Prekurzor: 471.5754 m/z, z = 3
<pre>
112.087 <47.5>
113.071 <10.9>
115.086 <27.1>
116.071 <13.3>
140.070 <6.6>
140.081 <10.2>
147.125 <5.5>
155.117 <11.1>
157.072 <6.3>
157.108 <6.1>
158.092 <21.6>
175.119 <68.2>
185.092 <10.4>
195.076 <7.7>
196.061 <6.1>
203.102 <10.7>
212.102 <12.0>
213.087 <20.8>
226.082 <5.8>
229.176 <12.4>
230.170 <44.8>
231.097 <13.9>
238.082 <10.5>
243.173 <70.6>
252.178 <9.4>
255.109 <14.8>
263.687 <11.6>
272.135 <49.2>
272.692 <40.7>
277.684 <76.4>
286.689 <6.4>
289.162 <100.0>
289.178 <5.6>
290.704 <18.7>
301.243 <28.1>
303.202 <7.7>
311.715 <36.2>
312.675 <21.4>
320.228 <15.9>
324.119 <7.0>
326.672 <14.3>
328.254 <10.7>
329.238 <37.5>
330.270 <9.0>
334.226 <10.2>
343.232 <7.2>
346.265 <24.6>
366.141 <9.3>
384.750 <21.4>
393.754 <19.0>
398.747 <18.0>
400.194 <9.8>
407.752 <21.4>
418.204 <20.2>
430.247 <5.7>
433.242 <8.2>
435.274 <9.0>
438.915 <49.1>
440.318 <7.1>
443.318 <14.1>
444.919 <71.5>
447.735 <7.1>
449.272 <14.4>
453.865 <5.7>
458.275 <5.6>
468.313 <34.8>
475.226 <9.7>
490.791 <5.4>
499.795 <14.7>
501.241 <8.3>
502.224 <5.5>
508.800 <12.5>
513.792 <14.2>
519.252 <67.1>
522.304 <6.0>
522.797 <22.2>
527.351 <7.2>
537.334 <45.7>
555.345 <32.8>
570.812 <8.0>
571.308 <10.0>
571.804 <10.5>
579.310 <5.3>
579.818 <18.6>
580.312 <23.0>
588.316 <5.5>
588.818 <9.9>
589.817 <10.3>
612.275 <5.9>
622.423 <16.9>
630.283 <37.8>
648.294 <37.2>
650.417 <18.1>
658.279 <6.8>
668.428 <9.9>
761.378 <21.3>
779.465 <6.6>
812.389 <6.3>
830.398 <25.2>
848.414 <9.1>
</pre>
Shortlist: {"[TMT6plex]-VRS[Phospho]LETENR": "99%"}
Elemental formula: C52[13C]4H99N17[15N]O22P
Share of listed intensity explained: 53%
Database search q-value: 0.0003
Protein match: Keratin, type I cytoskeletal 18 (KRT18, P05783)
Organism: Homo sapiens
Fragment assignments:
* 175.12 = y1
* 289.16 = y2
* 418.20 = y3
* 519.25 = y4
* 648.29 = y5
* 761.38 = y6
* 329.24 = b1
* 243.17 = b2^2+
* 326.67 = b3^2+
* 447.74 = b5^2+
* 157.11 = y1-H2O
* 158.09 = y1-NH3
* 272.14 = y2-NH3
* 400.19 = y3-H2O
* 501.24 = y4-H2O
* 502.22 = y4-NH3
* 630.28 = y5-H2O
* 830.40 = y7-H3PO4
* 468.31 = b2-NH3
* 277.68 = b3-H3PO4^2+
* 334.23 = b4-H3PO4^2+
* 398.75 = b5-H3PO4^2+
* 449.27 = b6-H3PO4^2+
* 513.79 = b7-H3PO4^2+
* 570.81 = b8-H3PO4^2+
* 301.24 = a1
* 438.92 = precursor-H3PO4^3+
* 203.10 = internal ET-CO
* 213.09 = internal ET-H2O
* 231.10 = internal ET
* 112.09 = imm. R-NH3
* 230.17 = intact tag
* 571.31 = b8-H3PO4^2+ isotope
* 571.80 = b8-H3PO4^2+ 2nd isotope

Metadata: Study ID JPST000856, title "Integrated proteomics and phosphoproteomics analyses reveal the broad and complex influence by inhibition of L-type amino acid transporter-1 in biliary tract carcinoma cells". Derived from Homo sapiens. Sample conditions: strain: KKU-055; material: biliary tract cancer cells; extract: IMAC phosphopeptide enrichment. The protease here was trypsin. Which instrument? Q Exactive.